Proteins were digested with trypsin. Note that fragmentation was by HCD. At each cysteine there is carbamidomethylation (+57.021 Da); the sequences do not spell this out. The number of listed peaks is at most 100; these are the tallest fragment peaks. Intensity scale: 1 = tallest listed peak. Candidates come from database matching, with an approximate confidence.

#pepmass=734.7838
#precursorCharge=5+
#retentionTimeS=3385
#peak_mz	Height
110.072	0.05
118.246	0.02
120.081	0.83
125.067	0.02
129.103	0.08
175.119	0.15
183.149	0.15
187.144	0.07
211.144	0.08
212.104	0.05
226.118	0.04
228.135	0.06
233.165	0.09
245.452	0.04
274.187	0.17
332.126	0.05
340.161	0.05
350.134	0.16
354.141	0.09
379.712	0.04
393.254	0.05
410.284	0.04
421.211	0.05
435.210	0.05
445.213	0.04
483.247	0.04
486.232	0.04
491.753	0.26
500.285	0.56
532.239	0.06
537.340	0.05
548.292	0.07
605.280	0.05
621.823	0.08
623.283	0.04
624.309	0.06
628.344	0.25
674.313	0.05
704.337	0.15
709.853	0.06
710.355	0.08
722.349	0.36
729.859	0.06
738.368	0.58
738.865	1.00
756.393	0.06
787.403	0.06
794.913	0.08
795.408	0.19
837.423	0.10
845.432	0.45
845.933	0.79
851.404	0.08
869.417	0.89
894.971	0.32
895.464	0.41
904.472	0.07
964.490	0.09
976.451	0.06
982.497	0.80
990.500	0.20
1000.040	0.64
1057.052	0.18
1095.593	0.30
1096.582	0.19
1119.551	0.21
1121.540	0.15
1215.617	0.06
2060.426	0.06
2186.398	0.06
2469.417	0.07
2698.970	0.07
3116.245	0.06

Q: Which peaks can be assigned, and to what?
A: 738.87 [y13++ isotope], 869.42 [b8+], 120.08 [immonium F], 982.50 [b9+], 845.93 [y15++ isotope], 1000.04 [y18++], 738.37 [y13++], 500.29 [y4+], 845.43 [y15++], 722.35 [b7+], 894.97 [y16++], 1095.59 [b10+], 491.75 [b9++], 628.34 [y5+], 1119.55 [y9+], 990.50 [y8+], 1057.05 [y19++], 274.19 [y2+], 350.13 [FSD internal], 704.34 [b7-H2O+], 183.15 [PL-CO internal], 175.12 [y1+], 354.14 [b3+], 964.49 [b9-H2O+], 710.36 [y12++ isotope], 851.40 [b8-H2O+], 211.14 [PL internal], 794.91 [y14++], 621.82 [b11++], 548.29 [b10++], 756.39 [y6+], 729.86 [y13-NH3++], 228.14 [LN internal], 709.85 [y12++], 110.07 [immonium H], 435.21 [b8++], 332.13 [FSD-H2O internal], 605.28 [b6-H2O+], 212.10 [NP internal], 623.28 [b6+], 483.25 [y4-NH3+], 226.12 [QP internal]

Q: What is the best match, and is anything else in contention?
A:
1. ESHPATVFILFSDLNPLVTLGGNKESFQQPEVR [0.99]

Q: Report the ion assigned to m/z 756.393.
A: For m/z 756.393, the assignment is y6+: the last 6 residues (QQPEVR), charge 1+.

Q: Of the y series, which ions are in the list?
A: y1, y2, y4, y5, y6, y8, y9, y12, y13, y14, y15, y16, y18 and y19.

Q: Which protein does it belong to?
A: NAD-capped RNA hydrolase NUDT12 (NUDT12, Q9BQG2), residues 143 to 175.

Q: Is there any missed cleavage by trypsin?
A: 1 skipped, after K24.